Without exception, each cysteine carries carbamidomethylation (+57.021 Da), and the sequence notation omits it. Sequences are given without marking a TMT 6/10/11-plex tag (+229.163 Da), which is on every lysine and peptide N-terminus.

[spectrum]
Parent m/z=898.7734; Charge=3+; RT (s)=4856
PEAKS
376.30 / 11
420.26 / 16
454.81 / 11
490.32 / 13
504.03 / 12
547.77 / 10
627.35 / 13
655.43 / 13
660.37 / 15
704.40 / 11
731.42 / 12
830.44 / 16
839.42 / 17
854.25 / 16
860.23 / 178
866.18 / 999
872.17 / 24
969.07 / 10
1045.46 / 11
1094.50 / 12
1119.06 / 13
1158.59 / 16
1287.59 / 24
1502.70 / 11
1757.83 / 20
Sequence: LDSDAVNTIESQSVS[+79.9663]PDHNK
Confidence: 95%
Molecular formula: C104[13C]8H183N28[15N]2O44P
Theoretical neutral mass: 2693.2951 Da
Source protein: tRNA dimethylallyltransferase (TRIT1, Q9H3H1)
Protein positions: 429-448
Protein's organism: Homo sapiens
Precursor neutral mass: 2693.298 Da
Assigned peaks: 376.30 is y1 +K; 490.32 is y2 +N; 627.35 is y3 +H; 839.42 is y5 +PD; 830.44 is b6; 1158.59 is b9 +NTI; 1287.59 is b10 +E; 1502.70 is b12 +SQ; 1094.50 is y8-H3PO4; 1757.83 is b15-H3PO4; 866.18 is p-H3PO4³⁺

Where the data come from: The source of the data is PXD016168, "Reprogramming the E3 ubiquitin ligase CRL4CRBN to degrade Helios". This sample is of Homo sapiens origin. Digestion enzyme: trypsin. Fragmentation was carried out by CID, with Orbitrap Fusion Lumos as the instrument. Fragment m/z values are accurate only to about 0.5.